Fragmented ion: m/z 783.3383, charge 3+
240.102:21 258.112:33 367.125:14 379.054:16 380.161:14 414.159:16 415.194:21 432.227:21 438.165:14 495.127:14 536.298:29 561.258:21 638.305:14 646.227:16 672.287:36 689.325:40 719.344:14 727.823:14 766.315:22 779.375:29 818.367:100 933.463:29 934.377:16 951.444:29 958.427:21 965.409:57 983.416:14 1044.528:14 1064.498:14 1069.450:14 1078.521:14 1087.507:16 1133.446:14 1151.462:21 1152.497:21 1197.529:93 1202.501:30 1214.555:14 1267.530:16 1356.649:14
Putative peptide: IGEVHDGAATMDWM(ox)EQEQER
Confidence: 0.90
Chemical formula: C96H146N28O37S2 | Calculated mass: 2346.9845 Da | Matched intensity: 57% | Bonds covered: 8 of 19 | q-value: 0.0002 | From protein: Elongation factor G (fusA, P0A6N0) | Protein positions: 40-59 | Organism: Escherichia coli | Order not fixed by the main ion series: I1-A8, A9-T10, M11-D12, Q18-R20
Peak identities:
m/z 258.112: EQ internal
m/z 415.194: y3-NH3
m/z 432.227: y3
m/z 561.258: y4
m/z 672.287: y5-NH3
m/z 689.325: y5
m/z 779.375: b8
m/z 818.367: y6
m/z 933.463: b10-H2O
m/z 951.444: b10
m/z 965.409: y7
m/z 1064.498: b11-H2O
m/z 1133.446: y8-H2O
m/z 1151.462: y8
m/z 1197.529: b12

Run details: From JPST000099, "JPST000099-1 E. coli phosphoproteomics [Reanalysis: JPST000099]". Sample organism: Escherichia coli. Conditions of this sample: extract: phosphopeptide enrichment. Proteolysis: trypsin. MS instrument: TripleTOF 5600.